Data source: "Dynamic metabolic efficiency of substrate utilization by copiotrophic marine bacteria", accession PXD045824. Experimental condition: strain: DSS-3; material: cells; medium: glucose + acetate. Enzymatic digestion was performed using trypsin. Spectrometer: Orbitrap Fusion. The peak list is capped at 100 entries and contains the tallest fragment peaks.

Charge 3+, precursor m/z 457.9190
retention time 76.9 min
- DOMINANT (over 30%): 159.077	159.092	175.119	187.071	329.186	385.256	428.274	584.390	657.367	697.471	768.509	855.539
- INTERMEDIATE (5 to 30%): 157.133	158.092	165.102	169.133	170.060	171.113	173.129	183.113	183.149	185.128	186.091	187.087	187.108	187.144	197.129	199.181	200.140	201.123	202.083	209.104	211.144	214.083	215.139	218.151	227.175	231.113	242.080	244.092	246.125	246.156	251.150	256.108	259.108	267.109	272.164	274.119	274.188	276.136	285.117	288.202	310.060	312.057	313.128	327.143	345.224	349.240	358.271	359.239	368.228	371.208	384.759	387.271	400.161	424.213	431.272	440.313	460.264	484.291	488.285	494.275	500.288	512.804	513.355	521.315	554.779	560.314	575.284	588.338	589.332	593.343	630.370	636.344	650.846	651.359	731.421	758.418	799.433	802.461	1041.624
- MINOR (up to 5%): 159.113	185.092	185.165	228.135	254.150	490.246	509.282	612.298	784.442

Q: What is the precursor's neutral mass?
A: 1370.735 Da [(m/z − 1.00728) × 3].

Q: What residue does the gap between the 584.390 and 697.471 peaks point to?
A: For a gap of 113.081, the match is leucine or isoleucine (L/I), with residue mass 113.084.

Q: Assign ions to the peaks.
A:
m/z 175.119: y1
m/z 288.202: y2
m/z 385.256: y3
m/z 513.355: y4
m/z 584.390: y5
m/z 697.471: y6
m/z 349.240: y6²⁺
m/z 768.509: y7
m/z 384.759: y7²⁺
m/z 855.539: y8
m/z 428.274: y8²⁺
m/z 1041.624: y9
m/z 521.315: y9²⁺
m/z 593.343: y11²⁺
m/z 650.846: y12²⁺
m/z 187.071: b2
m/z 244.092: b3
m/z 158.092: y1-NH3
m/z 368.228: y3-NH3
m/z 512.804: y9-NH3²⁺
m/z 159.077: a2
m/z 157.133: internal AL-CO
m/z 183.149: internal PL-CO
m/z 185.128: internal AL
m/z 200.140: internal AK
m/z 211.144: internal PL
m/z 246.125: internal SW-CO
m/z 256.108: internal SW-H2O
m/z 274.119: internal SW
m/z 159.092: Imm-W

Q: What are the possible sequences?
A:
- ADGSWSALAKPLR, almost certain, 99%
Likely co-fragmented peptide: QFILLTPEQKR (3+, m/z 458.27): b2 276.136, y3 431.272, y4 560.314, y5 657.367, y6 758.418